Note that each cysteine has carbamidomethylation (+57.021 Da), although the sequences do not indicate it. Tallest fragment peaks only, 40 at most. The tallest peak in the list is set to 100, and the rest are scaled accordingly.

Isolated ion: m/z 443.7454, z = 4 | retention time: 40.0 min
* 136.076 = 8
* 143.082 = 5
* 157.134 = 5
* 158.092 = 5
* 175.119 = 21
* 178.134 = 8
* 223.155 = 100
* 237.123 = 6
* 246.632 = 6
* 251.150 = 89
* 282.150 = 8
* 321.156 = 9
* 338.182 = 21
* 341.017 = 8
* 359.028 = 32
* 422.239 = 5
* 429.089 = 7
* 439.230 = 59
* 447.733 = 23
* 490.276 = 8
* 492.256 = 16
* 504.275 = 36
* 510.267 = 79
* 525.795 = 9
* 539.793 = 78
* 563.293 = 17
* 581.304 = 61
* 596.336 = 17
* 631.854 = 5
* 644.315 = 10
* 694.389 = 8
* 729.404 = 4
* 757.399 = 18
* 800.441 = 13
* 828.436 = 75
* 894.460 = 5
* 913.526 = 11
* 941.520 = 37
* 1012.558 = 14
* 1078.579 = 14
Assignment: HIPNRFELALAATYR
Certainty: 99%
Modifications: none
Precursor mass error: -0.2 ppm
Bonds covered: 9 of 14
From protein: DNA-directed RNA polymerase subunit omega (rpoZ, Q0KD22)
Protein positions: 12-26
Residues whose order the peaks leave open: H1-I2, P3-E7
Fragment matches:
* 136.076 = 8 "imm. Y"
* 143.082 = 5 "int(AA)"
* 157.134 = 5 "unassigned"
* 158.092 = 5 "y1-17"
* 175.119 = 21 "y1"
* 178.134 = 8 "unassigned"
* 223.155 = 100 "a2"
* 237.123 = 6 "unassigned"
* 246.632 = 6 "y4-18^2"
* 251.150 = 89 "b2"
* 282.150 = 8 "y5-18^2"
* 321.156 = 9 "y2-17"
* 338.182 = 21 "y2"
* 341.017 = 8 "unassigned"
* 359.028 = 32 "unassigned"
* 422.239 = 5 "unassigned"
* 429.089 = 7 "unassigned"
* 439.230 = 59 "y3"
* 447.733 = 23 "b7^2"
* 490.276 = 8 "unassigned"
* 492.256 = 16 "y4-18"
* 504.275 = 36 "b8^2"
* 510.267 = 79 "y4"
* 525.795 = 9 "unassigned"
* 539.793 = 78 "b9^2"
* 563.293 = 17 "y5-18"
* 581.304 = 61 "y5"
* 596.336 = 17 "b10^2"
* 631.854 = 5 "b11^2"
* 644.315 = 10 "int(PNRFE)"
* 694.389 = 8 "y6"
* 729.404 = 4 "unassigned"
* 757.399 = 18 "int(PNRFEL)"
* 800.441 = 13 "unassigned"
* 828.436 = 75 "unassigned"
* 894.460 = 5 "b7"
* 913.526 = 11 "unassigned"
* 941.520 = 37 "unassigned"
* 1012.558 = 14 "unassigned"
* 1078.579 = 14 "b9"

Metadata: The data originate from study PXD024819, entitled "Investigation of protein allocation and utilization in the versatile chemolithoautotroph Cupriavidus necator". Organism: Cupriavidus necator H16. Sample details: strain: H16 (DSM 428); genome: GCA_000009285.2; material: whole cells; setting: chemostat steady state; medium: minimal medium, ammonium limitation (fructose carbon source); dilution rate: 0.25 per hour. The peptides result from digestion with trypsin. The measurements used Q Exactive HF as the mass spectrometer and HCD for fragmentation.